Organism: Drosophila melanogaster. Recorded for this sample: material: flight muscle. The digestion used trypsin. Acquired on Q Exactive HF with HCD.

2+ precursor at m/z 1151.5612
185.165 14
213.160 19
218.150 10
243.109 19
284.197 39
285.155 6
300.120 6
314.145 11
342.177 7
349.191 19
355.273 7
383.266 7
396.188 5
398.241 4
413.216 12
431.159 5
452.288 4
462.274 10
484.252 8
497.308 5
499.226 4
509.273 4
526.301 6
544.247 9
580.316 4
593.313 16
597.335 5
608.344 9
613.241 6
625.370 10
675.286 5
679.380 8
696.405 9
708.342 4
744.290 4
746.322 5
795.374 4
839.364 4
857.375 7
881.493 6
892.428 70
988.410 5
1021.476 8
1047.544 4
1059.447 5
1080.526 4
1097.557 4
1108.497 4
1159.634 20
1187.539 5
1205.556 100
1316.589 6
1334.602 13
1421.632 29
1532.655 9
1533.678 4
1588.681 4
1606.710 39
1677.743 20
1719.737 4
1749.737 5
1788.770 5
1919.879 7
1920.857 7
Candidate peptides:
#1 VIAVNQAGQSEPSEPSDMIMAK [99%]
Mods: none; Chemical formula: C96H160N26O35S2; Monoisotopic mass: 2301.0981 Da; Precursor mass error: +4.2 ppm; Bonds covered: 18 of 21; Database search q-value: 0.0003; Protein match: Bent, isoform F (bt, D1YSG0); Taxon: Drosophila melanogaster; Observed mass: 2301.108 Da; Stretches of unproven order: V1-I2, G8-Q9, A21-K22
Interpreted peaks:
a2+	185.165
b2+	213.160
y2+	218.150
int. NQ	243.109
b3+	284.197
int. AVN	285.155
int. PSD	300.120
int. NQA	314.145
int. VNQ	342.177
y3+	349.191
a4+	355.273
b4+	383.266
int. IAVN	398.241
int. AVNQ	413.216
int. PSDM	431.159
y4+	462.274
b5+	497.308
int. PSDMI	544.247
y5+	593.313
b6-NH3+	608.344
b6+	625.370
int. PSDMIM	675.286
b7-NH3+	679.380
b7+	696.405
y6+	708.342
y7+	795.374
b9+	881.493
y8+	892.428
y9+	1021.476
b11-NH3+	1080.526
b11+	1097.557
y10+	1108.497
y11-H2O+	1187.539
y11+	1205.556
y12-H2O+	1316.589
y12+	1334.602
y13+	1421.632
y14-NH3+	1532.655
y15+	1606.710
y16+	1677.743
y17-NH3+	1788.770